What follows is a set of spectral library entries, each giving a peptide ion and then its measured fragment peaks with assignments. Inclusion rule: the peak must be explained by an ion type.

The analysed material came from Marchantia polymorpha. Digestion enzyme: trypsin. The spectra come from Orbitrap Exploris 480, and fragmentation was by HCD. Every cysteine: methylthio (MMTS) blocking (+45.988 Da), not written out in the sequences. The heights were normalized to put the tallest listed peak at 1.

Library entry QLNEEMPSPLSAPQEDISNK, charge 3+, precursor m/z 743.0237
129.102,0.20 y1-H2O
130.086,0.09 y1-NH3
147.113,0.15 y1
157.097,0.08 int. PS-CO
167.081,0.12 int. PS-H2O
183.149,0.26 int. PL-CO
185.092,0.11 int. PS
211.144,0.13 int. PL
214.154,0.11 a2
226.118,0.20 int. PQ
244.093,0.13 int. NE
280.165,0.34 int. SPL-H2O
298.176,0.12 int. SPL
339.165,0.10 b3-NH3
348.188,0.16 y3
355.160,0.10 int. PQE
373.134,0.16 int. NEE
461.272,0.11 y4
465.729,0.38 y8 2+
468.207,0.12 b4-NH3
470.187,0.27 int. PQED
576.299,0.09 y5
583.271,0.12 int. PQEDI
596.265,0.08 b5-H2O
597.249,0.17 b5-NH3
614.277,0.19 b5
705.337,0.17 y6
727.307,0.13 b6-H2O
728.292,0.14 b6-NH3
745.317,0.30 b6
833.397,0.10 y7
911.390,0.32 b8-H2O
912.380,0.13 b8-NH3
929.400,0.20 b8
930.453,1.00 y8
1001.488,0.16 y9
1088.520,0.33 y10
1298.658,0.09 y12
Certainty: very high

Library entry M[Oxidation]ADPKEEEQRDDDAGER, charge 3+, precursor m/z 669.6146
155.081,0.10 b2-CH4SO
175.119,0.14 y1
191.085,0.17 a2
219.080,0.31 b2
226.155,0.10 int. PK
270.108,0.14 b3-CH4SO
316.094,0.06 b3-H2O
334.106,0.20 b3
432.219,0.35 y4
531.235,0.11 y9 2+
547.243,0.14 y5
558.583,0.43 y14 3+
558.917,0.63 y14 3+ M+1
595.756,0.06 y10 2+
596.926,0.08 y15 3+
648.283,0.23 parent-CH4SO 3+
660.275,0.13 y11 2+
662.276,0.07 y6
715.790,0.07 y12-H2O 2+
724.795,0.26 y12 2+
777.304,0.05 y7
788.844,0.16 y13 2+
828.862,0.11 y14-NH3 2+
837.369,1.00 y14 2+
894.880,0.05 y15 2+
Certainty: very high

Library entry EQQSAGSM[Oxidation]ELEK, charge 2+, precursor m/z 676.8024
129.066,0.71 int. AG
129.102,0.13 y1-H2O
130.086,0.12 y1-NH3
147.112,0.24 y1
188.103,0.07 int. QS-CO
198.087,0.20 int. QS-H2O
216.098,0.10 int. QS
230.113,0.06 a2
240.097,1.00 b2-H2O
241.082,0.17 b2-NH3
257.124,0.16 int. QQ
258.108,0.37 b2
258.144,0.16 y2-H2O
276.155,0.18 y2
277.085,0.05 int. M[Oxidation]E
368.155,0.39 b3-H2O
386.166,0.09 b3
389.239,0.19 y3
390.169,0.05 int. M[Oxidation]EL
421.135,0.13 int. GSM[Oxidation]E
455.187,0.13 b4-H2O
518.281,0.15 y4
539.247,0.19 y10-H2O 2+
601.317,0.06 y5-CH4SO
665.315,0.12 y5
688.351,0.12 y6-CH4SO
745.371,0.56 y7-CH4SO
752.348,0.19 y6
791.357,0.08 y7-H2O
809.369,0.96 y7
816.409,0.33 y8-CH4SO
880.406,0.48 y8
903.440,0.54 y9-CH4SO
949.426,0.07 y9-H2O
967.438,0.74 y9
1031.499,0.14 y10-CH4SO
1077.487,0.08 y10-H2O
1078.470,0.27 y10-NH3
1095.495,0.20 y10
Certainty: very high